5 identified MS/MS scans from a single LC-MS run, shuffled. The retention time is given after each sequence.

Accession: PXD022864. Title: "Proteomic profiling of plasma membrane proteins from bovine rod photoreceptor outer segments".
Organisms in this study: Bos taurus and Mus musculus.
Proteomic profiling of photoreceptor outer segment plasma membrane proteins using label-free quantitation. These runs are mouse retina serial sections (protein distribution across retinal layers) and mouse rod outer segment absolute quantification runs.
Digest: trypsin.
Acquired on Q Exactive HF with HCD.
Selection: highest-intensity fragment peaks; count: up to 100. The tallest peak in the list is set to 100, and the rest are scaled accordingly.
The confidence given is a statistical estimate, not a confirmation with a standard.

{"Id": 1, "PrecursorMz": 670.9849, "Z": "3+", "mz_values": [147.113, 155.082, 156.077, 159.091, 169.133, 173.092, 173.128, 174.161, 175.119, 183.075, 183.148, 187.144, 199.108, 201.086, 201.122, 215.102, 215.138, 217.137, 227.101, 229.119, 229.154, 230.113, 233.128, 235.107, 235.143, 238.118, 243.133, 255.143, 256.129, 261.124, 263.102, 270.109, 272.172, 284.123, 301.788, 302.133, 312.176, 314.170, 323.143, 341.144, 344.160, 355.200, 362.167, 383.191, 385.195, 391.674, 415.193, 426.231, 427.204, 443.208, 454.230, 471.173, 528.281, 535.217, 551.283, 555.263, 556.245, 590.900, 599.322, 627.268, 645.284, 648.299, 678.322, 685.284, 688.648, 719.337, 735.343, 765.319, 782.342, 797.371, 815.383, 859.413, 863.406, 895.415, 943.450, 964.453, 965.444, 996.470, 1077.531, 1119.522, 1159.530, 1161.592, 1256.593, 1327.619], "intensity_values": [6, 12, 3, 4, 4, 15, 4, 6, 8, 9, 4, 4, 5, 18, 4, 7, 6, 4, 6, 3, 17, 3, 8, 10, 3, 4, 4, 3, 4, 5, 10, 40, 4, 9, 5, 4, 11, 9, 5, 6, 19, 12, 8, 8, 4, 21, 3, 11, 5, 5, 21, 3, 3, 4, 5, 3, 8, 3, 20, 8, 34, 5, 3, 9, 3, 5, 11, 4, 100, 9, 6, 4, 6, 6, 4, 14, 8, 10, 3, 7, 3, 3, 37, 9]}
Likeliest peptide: EATPGDIAPYTIPEEDRH (very high)
Matched peaks:
782.342 → y6
270.109 → int(PGD)
1256.593 → y10
454.230 → int(PGDIA)
391.674 → y6++
344.160 → int(PYT-H2O)
201.086 → b2
173.092 → a2
312.176 → y2
996.470 → y8
1327.619 → y11
183.075 → b2-H2O
685.284 → y5
284.123 → b3-H2O
383.191 → int(PGDI)
556.245 → y4
627.268 → int(PEEDR)
362.167 → int(PYT)
895.415 → y7
427.204 → y3
551.283 → int(PGDIAP)
765.319 → y6-NH3
256.129 → int(TPG)
238.118 → int(TPG-H2O)
302.133 → b3
1159.530 → y9
471.173 → int(PEED)
156.077 → y1
RT: 57.1 min

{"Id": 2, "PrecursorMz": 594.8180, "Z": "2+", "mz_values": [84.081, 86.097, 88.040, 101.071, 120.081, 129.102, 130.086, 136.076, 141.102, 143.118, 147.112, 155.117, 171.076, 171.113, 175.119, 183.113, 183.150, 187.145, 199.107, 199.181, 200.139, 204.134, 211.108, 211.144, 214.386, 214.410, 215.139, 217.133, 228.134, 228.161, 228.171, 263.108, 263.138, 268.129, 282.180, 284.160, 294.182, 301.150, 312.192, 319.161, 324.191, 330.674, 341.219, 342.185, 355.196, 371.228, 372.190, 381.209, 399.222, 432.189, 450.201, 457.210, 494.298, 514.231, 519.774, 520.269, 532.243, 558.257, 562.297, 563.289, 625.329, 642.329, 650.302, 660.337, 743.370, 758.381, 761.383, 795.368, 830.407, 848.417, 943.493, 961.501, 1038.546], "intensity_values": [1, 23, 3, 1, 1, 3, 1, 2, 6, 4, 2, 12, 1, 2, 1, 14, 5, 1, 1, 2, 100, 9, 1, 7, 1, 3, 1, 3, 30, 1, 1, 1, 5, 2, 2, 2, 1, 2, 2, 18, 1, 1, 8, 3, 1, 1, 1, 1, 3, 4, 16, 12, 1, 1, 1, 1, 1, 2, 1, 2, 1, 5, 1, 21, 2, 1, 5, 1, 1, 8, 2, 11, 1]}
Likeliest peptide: NILSTPIMN[Deamidated]GK (very high)
Matched peaks:
200.139 → a2
228.134 → b2
86.097 → immonium L/I
660.337 → y6
319.161 → y3
450.201 → y4
457.210 → int(PIMN[Deamidated])
961.501 → y9
204.134 → y2
848.417 → y8
341.219 → b3
211.144 → int(PI)
183.150 → int(PI-CO)
761.383 → y7
432.189 → y4-H2O
129.102 → y1-H2O
342.185 → int(PIM)
399.222 → int(LSTP)
147.112 → y1
171.113 → int(TP-CO)
743.370 → y7-H2O
301.150 → y3-H2O
943.493 → y9-H2O
563.289 → y5
312.192 → int(TPI)
130.086 → y1-NH3
294.182 → int(TPI-H2O)
324.191 → b3-NH3
330.674 → y6++
830.407 → y8-H2O
514.231 → int(PIMN[Deamidated]G)
211.108 → b2-NH3
199.107 → int(TP)
84.081 → immonium K-NH3
372.190 → y7-H2O++
RT: 63.1 min

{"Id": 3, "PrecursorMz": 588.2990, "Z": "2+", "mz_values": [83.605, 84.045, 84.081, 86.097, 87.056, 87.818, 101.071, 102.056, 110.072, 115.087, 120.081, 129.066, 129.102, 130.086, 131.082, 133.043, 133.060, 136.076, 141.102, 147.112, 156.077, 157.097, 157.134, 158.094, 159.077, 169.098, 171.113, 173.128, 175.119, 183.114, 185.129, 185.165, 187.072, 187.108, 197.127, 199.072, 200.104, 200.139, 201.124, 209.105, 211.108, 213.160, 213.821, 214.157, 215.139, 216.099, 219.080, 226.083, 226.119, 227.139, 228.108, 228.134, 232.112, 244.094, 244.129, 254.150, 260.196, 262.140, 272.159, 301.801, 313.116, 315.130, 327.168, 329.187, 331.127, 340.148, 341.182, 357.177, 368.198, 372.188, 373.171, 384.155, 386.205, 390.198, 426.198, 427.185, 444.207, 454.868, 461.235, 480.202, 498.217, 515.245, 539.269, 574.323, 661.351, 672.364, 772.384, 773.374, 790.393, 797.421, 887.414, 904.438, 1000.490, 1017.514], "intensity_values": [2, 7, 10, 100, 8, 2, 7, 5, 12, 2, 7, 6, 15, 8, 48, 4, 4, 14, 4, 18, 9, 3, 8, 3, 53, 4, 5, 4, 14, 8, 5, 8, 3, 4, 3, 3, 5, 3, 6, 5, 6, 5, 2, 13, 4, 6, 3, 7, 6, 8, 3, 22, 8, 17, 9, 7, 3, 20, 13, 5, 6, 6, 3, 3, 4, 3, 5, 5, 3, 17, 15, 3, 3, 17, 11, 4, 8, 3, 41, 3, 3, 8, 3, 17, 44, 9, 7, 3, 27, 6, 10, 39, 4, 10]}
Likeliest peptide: SALNESLAQDK (very high)
Matched peaks:
86.097 → immonium L/I
159.077 → b2
131.082 → a2
661.351 → y6
461.235 → y4
904.438 → y8
790.393 → y7
228.134 → int(LN)
262.140 → y2
147.112 → y1
244.094 → int(NE)
372.188 → y3-H2O
390.198 → y3
574.323 → y5
129.102 → y1-H2O
373.171 → y3-NH3
272.159 → b3
84.081 → immonium K-NH3
887.414 → y8-NH3
1017.514 → y9
244.129 → y2-H2O
157.134 → int(AL-CO)
183.114 → int(SL-H2O)
87.056 → immonium N
515.245 → b5
130.086 → y1-NH3
444.207 → y4-NH3
226.083 → int(NE-H2O)
254.150 → b3-H2O
101.071 → immonium Q
84.045 → immonium E-H2O
772.384 → y7-H2O
216.099 → int(NE-CO)
313.116 → int(NES-H2O)
201.124 → int(SL)
315.130 → int(AQD)
102.056 → immonium E
200.104 → int(AQ)
357.177 → int(LNE)
185.129 → int(AL)
1000.490 → y9-NH3
173.128 → int(SL-CO)
331.127 → int(NES)
386.205 → b4
773.374 → y7-NH3
368.198 → b4-H2O
498.217 → b5-NH3
200.139 → int(LN-CO)
RT: 37.0 min

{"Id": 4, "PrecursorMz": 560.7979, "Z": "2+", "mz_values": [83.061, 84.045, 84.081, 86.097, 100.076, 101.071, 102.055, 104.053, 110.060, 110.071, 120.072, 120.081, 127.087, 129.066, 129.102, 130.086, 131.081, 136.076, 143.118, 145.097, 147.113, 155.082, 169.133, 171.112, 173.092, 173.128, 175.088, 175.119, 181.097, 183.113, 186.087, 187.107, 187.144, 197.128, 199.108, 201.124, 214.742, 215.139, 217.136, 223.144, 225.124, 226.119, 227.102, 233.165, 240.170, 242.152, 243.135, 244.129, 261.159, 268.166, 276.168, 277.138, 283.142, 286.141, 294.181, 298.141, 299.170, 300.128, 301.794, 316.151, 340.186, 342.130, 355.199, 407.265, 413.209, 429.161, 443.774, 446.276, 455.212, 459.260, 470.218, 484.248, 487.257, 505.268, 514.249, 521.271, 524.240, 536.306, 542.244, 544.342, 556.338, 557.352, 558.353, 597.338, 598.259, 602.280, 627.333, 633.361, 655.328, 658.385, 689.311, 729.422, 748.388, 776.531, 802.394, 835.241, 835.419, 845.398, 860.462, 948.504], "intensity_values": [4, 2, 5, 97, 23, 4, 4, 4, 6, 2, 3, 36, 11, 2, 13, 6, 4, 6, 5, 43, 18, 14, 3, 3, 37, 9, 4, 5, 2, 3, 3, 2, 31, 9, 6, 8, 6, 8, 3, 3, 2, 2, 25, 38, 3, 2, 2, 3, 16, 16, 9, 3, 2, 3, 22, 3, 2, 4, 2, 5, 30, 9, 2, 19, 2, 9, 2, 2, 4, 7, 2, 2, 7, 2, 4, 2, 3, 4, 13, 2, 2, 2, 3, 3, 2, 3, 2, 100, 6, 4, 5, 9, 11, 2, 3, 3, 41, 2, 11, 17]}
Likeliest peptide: ATLSDPELFK (very high)
Matched peaks:
633.361 → y5
86.097 → immonium L/I
145.097 → a2
835.419 → y7
233.165 → int(LF-CO)
173.092 → b2
120.081 → immonium F
187.144 → int(TL-CO)
340.186 → int(PEL)
227.102 → int(PE)
294.181 → y2
407.265 → y3
147.113 → y1
948.504 → y8
268.166 → b3-H2O
261.159 → int(LF)
155.082 → b2-H2O
129.102 → y1-H2O
748.388 → y6
429.161 → int(SDPE)
276.168 → y2-H2O
173.128 → int(LS-CO)
197.128 → int(TL-H2O)
342.130 → int(DPE)
215.139 → int(TL)
201.124 → int(LS)
487.257 → int(PELF)
130.086 → y1-NH3
199.108 → int(PE-CO)
84.081 → immonium K-NH3
316.151 → int(LSD)
455.212 → int(DPEL)
536.306 → y4
102.055 → immonium E
298.141 → int(LSD-H2O)
183.113 → int(LS-H2O)
243.135 → int(EL)
225.124 → int(EL-H2O)
84.045 → immonium E-H2O
355.199 → b4-H2O
RT: 60.8 min

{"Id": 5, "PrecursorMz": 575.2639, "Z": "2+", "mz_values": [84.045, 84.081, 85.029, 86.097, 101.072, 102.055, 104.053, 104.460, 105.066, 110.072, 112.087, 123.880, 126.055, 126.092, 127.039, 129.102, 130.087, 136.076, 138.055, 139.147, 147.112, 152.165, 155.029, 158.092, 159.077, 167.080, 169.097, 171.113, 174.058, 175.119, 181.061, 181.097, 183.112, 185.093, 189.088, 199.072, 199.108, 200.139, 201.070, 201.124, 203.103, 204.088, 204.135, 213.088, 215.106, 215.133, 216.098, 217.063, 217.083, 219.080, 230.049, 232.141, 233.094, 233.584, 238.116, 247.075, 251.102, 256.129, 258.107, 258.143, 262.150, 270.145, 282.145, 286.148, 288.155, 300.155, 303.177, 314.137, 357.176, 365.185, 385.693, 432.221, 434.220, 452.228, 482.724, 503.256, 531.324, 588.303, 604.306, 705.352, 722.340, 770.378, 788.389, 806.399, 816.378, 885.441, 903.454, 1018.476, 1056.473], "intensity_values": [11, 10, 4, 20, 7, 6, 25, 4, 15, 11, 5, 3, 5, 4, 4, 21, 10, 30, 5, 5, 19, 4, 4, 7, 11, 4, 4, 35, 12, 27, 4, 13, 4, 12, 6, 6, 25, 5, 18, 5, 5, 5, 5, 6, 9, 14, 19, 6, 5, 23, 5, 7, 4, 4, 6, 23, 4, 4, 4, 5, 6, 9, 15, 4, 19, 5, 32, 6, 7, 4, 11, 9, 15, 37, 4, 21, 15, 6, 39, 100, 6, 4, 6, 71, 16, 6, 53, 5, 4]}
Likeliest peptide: MDPTTTAEQR (very high)
Matched peaks:
705.352 → y6
806.399 → y7
903.454 → y8
604.306 → y5
452.228 → y8++
171.113 → int(PT-CO)
303.177 → y2
175.119 → y1
199.108 → int(PT)
104.053 → immonium M
219.080 → a2
247.075 → b2
503.256 → y4
282.145 → int(PTT-H2O)
181.097 → int(PT-H2O)
185.093 → int(DP-CO)
84.045 → immonium E-H2O
432.221 → y3
158.092 → y1-NH3
101.072 → immonium Q
885.441 → y8-H2O
102.055 → immonium E
314.137 → int(DPT)
788.389 → y7-H2O
213.088 → int(DP)
112.087 → immonium R-NH3
300.155 → int(PTT)
203.103 → int(TT)
1018.476 → y9
286.148 → y2-NH3
258.107 → int(EQ)
RT: 25.8 min